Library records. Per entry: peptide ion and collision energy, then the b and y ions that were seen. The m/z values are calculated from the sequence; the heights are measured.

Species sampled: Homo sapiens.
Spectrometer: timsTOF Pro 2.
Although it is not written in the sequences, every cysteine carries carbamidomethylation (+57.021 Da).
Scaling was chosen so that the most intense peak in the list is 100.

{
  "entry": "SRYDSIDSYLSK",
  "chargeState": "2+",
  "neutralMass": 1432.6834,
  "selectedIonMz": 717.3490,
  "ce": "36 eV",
  "msms": [[234.1448,100,"y2"],[924.4058,77,"b8"],[522.2307,72,"b4"],[712.3512,65,"y6"],[837.3737,62,"b7"],[722.3468,48,"b6"],[510.2922,35,"y4"],[609.2627,35,"b5"],[1027.4943,34,"y9"],[912.4673,29,"y8"],[1287.5852,29,"b11"],[1087.4691,20,"b9"],[1200.5531,20,"b10"],[597.3243,16,"y5"]]
}

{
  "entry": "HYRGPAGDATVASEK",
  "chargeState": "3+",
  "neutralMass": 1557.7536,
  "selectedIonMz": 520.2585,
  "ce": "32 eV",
  "msms": [[341.6746,100,"b6++"],[427.6988,88,"b8++"],[854.3904,83,"b8"],[463.2174,81,"b9++"],[1026.4752,81,"b10"],[513.7412,72,"b10++"],[301.1295,64,"b2"],[533.2930,64,"y5"],[634.3406,62,"y6"],[514.2521,55,"b4"],[363.1874,52,"y3"],[711.3546,52,"y14++"],[434.2245,51,"y4"],[739.3635,47,"b7"],[370.1854,39,"b7++"],[642.3100,34,"b13++"],[598.7940,27,"b12++"],[682.3420,27,"b6"],[925.4275,25,"b9"],[1045.5160,22,"y11"],[1125.5436,8,"b11"]]
}

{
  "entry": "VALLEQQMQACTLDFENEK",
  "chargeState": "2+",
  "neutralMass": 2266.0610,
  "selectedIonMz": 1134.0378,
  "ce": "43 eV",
  "msms": [[526.3235,100,"b5"],[913.4811,62,"b8"],[284.1969,56,"b3"],[1373.6552,40,"b12"],[894.4203,35,"y7"],[781.3363,34,"y6"],[995.4680,34,"y8"],[1041.5398,29,"b9"],[666.3093,28,"y5"],[1112.5769,24,"b10"],[1272.6075,18,"b11"],[782.4407,15,"b7"],[1613.6935,9,"y13"]]
}